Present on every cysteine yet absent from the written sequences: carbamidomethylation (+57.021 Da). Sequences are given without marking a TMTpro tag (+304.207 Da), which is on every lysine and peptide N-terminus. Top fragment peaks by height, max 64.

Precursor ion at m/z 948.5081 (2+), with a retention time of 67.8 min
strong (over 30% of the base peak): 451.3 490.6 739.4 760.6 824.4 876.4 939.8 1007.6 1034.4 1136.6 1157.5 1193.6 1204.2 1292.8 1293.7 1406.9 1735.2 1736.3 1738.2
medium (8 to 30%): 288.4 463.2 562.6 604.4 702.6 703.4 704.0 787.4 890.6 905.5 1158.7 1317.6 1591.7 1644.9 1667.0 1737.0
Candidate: WLVGEMHCQK [0.99]
Mods: only the fixed ones; Precursor error: -1.4 ppm; Bond coverage: 8 of 9; Measured neutral mass: 1895.002 Da
Peak assignments:
  451.3 y1
  739.4 y3
  876.4 y4
  1007.6 y5
  1136.6 y6
  1193.6 y7
  1292.8 y8
  604.4 b2
  760.6 b4
  1157.5 b7
  1317.6 b8
  463.2 a1
  703.4 b3 or y9^2+
  939.8 p-H2O^2+
  1158.7 b7 iso1
  1293.7 y8 iso1

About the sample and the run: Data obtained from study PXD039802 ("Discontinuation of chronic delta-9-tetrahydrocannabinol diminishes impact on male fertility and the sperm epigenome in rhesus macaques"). The biological material was derived from Macaca mulatta. Sample details: run type: fraction series; material: seminal fluid; mixed conditions: pre-THC, moderate THC, heavy THC and post-discontinuation samples plus pooled reference. Digestion protease: trypsin. Data were collected on Orbitrap Fusion. Low-resolution MS/MS; allow 0.5 m/z on fragment masses.